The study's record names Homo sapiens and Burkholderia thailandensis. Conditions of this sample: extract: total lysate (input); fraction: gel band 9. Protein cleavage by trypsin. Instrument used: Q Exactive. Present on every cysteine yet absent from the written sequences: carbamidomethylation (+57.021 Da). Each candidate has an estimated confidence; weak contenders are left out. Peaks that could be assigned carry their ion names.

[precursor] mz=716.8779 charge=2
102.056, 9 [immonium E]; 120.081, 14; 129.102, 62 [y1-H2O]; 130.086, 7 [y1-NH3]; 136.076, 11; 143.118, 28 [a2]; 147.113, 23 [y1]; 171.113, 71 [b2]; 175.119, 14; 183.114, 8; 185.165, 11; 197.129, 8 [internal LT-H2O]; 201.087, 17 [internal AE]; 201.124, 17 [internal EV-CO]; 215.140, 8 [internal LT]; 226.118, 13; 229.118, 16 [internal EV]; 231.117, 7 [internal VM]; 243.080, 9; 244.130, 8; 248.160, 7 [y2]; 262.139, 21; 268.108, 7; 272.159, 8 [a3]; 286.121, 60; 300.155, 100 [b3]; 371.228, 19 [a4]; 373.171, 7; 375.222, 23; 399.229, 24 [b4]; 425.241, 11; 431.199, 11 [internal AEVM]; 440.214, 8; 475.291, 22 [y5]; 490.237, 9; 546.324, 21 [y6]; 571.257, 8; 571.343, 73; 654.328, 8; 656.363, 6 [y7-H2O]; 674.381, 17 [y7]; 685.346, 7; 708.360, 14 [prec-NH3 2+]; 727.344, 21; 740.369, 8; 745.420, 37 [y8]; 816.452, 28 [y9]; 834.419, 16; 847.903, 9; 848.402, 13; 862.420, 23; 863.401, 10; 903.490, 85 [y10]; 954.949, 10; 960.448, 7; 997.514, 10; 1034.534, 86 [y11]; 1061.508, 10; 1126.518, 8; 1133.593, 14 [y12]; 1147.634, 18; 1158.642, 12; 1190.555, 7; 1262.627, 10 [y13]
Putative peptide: VAEVMSAAQAGGLTK - near certain
Calculated monoisotopic mass: 1431.7392 Da
Error: +1.5 ppm
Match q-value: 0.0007
Source protein: Biopolymer transport ExbD/TolR family protein (C7S16_5176, A0AAW9CU79)